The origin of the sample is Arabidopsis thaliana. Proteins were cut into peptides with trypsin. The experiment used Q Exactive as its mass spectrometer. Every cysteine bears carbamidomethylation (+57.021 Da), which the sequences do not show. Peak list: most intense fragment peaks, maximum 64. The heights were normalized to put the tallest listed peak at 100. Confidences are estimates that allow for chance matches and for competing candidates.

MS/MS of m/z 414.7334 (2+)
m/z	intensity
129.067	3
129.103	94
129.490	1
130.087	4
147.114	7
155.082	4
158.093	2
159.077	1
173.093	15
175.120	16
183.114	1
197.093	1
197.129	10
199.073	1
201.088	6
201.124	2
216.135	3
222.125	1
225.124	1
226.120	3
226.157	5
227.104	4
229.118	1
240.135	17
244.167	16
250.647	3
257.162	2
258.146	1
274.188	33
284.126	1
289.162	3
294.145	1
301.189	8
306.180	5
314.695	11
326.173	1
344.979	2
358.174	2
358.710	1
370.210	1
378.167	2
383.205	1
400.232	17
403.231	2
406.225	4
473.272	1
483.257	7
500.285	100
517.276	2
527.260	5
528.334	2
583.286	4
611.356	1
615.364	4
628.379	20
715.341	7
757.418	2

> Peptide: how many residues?
Residue count: 7.

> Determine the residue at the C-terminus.
Arginine, i.e. R.

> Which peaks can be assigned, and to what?
175.120 [y1], 274.188 [y2], 403.231 [y3], 500.285 [y4], 250.647 [y4++], 628.379 [y5], 314.695 [y5++], 757.418 [y6], 201.088 [b2], 158.093 [y1-NH3], 257.162 [y2-NH3], 483.257 [y4-NH3], 611.356 [y5-NH3], 306.180 [y5-NH3++], 370.210 [y6-H2O++], 173.093 [a2], 301.189 [a3], 406.225 [prec-NH3++], 201.124 [int. EV-CO], 226.157 [int. KP], 227.104 [int. PE], 229.118 [int. EV], 240.135 [int. EK-H2O], 258.146 [int. EK], 326.173 [int. PEV]

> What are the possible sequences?
AEKPEVR (prob. 0.99)

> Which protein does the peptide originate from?
Large ribosomal subunit protein eL24z (RPL24A, Q42347), residues 98 to 104 (shared; other genes: 3).